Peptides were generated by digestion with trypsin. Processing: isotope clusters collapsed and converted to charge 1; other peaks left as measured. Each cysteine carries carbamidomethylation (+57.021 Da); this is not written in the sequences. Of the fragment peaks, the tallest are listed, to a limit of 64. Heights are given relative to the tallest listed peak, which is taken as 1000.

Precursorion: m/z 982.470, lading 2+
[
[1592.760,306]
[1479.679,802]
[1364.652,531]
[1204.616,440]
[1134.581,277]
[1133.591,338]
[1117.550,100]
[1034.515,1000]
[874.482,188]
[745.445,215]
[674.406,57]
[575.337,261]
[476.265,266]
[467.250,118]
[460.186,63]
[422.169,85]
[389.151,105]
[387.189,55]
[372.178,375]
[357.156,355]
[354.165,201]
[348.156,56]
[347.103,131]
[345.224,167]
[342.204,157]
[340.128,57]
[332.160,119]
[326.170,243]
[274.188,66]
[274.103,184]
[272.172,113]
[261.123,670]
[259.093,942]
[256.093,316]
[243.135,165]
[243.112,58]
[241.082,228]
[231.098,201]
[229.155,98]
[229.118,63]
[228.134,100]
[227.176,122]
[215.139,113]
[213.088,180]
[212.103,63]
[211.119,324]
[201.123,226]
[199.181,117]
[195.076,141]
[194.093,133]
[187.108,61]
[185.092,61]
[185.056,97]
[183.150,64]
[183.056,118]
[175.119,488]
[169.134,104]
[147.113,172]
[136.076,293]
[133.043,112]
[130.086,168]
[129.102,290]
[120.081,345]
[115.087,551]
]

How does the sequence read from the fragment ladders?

Neutral precursor mass: 1962.925 Da, from m/z 982.470 at charge 2+.

Here is the y series, read from the C-terminus and starting from water plus a proton (19.018):
y1 175.119: +156.101 = R
y2 274.188: +99.069 = V
y3 345.224: +71.036 = A
y4 476.265: +131.041 = M
y5 575.337: +99.072 = V
y6 674.406: +99.069 = V
y7 745.445: +71.039 = A
y8 874.482: +129.037 = E
y9 1034.515: +160.033 = C(+57.02)
y10 1133.591: +99.076 = V
y11 1204.616: +71.025 = A
y12 1364.652: +160.036 = C(+57.02)
y13 1479.679: +115.027 = D
y14 1592.760: +113.081 = L/I
Gap between the last y ion and the whole peptide (MH+): 371.17 = a gap, not read here

For the b series, read from the N-terminus and start from a proton (1.007):
b2 259.093: +258.086 = perhaps E + E
b3 372.178: +113.085 = L/I

Result: [258.086]LLDCAVCEAVVMAVR, incomplete where a mass is shown. L stands for leucine or isoleucine, which have the same mass.

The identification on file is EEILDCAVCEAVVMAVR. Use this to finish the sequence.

EE weighs 258.085, for the gap of 258.086.
Its calculated mass is 1962.921 Da, and the precursor gives 1962.925.

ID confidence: 0.99
What each peak is:
ion	m/z
C(cam) immonium	133.043
y1	175.119
IL-CO internal	199.181
LD-CO internal	201.123
EI-CO internal	215.139
IL internal	227.176
LD internal	229.118
a2	231.098
b2-H2O	241.082
EI internal	243.135
b2	259.093
y2	274.188
ILD internal	342.204
y3	345.224
DCA internal	347.103
b3-H2O	354.165
b3	372.178
LDC internal	389.151
LDCA internal	460.186
b4-H2O	467.250
y4	476.265
y5	575.337
y6	674.406
y7	745.445
y8	874.482
y9	1034.515
y10	1133.591
y11	1204.616
y12	1364.652
y13	1479.679
y14	1592.760